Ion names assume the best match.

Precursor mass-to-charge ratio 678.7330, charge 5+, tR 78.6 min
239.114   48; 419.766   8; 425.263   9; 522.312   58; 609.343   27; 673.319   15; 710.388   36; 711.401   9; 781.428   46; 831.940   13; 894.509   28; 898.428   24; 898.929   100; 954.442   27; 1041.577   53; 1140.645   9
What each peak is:
y3: 425.263
y4: 522.312
y5: 609.343
y6: 710.388
y7: 781.428
y8: 894.509
y9: 1041.577
y10: 1140.645
Best hit: SDIDAC[+57.0215]YEALKDAKFPQC[+57.0215]HVFIATSPIHR, probability 90%
Formula: C150H229N41O45S2
Theoretical neutral mass: 3388.6333 Da
Share of listed intensity explained: 52%
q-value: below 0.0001
Protein: 2-isopropylmalate synthase (leuA, A0AAX1K392)
Taxon: Streptococcus mutans

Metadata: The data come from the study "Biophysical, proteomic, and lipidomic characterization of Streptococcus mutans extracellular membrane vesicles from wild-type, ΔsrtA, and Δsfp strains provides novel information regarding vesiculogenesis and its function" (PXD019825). In terms of species, the sample is from Streptococcus mutans serotype C. The sample: material: cytoplasmic membrane; medium: Terleckyj defined medium; genotype: sfp deletion. Proteins were proteolysed with trypsin. The peptides were measured on Q Exactive HF.